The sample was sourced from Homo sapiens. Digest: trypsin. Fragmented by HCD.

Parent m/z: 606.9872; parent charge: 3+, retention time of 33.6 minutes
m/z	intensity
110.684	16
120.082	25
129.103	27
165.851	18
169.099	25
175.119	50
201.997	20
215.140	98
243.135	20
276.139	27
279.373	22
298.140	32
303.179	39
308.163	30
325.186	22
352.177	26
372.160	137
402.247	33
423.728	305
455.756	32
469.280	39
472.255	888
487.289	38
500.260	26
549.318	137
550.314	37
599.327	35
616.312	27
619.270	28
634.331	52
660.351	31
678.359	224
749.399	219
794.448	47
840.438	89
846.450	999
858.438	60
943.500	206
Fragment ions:
m/z 120.082: Imm-F
m/z 169.099: internal-PA
m/z 175.119: y1
m/z 215.140: a2
m/z 243.135: b2
m/z 276.139: internal-M[Oxidation]K
m/z 298.140: internal-PAE
m/z 303.179: y2
m/z 372.160: b3-H2O
m/z 402.247: y3
m/z 423.728: y7^2
m/z 472.255: y8^2
m/z 500.260: b4-H2O
m/z 549.318: y4
m/z 599.327: b5-H2O
m/z 660.351: y5-H2O
m/z 678.359: y5
m/z 749.399: y6
m/z 846.450: y7
m/z 858.438: b8-H2O
m/z 943.500: y8
Sequence: EIM[Oxidation]KVTGTPPAEFVQR
Posterior probability: 0.99
Other contenders: nothing close
Molecular formula: C80H131N21O25S
Calculated monoisotopic mass: 1817.9346 Da
Share of listed intensity explained: 86%
Bonds covered: 9 of 15
Observed mass: 1817.940 Da